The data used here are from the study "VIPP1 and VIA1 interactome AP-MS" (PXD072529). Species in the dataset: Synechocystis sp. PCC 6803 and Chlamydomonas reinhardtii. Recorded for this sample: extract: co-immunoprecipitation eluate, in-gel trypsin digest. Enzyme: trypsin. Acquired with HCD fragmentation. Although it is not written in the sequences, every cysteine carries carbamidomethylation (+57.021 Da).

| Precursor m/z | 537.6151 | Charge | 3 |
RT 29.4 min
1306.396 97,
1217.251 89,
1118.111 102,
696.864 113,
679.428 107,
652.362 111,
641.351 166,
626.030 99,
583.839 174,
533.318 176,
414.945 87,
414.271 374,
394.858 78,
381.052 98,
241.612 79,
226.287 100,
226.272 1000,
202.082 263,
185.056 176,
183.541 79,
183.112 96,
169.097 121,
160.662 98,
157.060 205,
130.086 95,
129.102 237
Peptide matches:
- SNQDTCLIHKPAVK, 0.90
Formula: C68H115N21O22S; Theoretical neutral mass: 1609.8246 Da; Precursor mass error: -0.7 ppm; Matched intensity: 43%; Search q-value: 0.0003; Species: Chlamydomonas reinhardtii
Matched peaks:
414.271 y4
679.428 y6 +HK
533.318 y9²⁺ +CLI
583.839 y10²⁺ +T
641.351 y11²⁺ +D
202.082 b2 +SN
129.102 y1-H2O
130.086 y1-NH3
696.864 y12-NH3²⁺
185.056 b2-NH3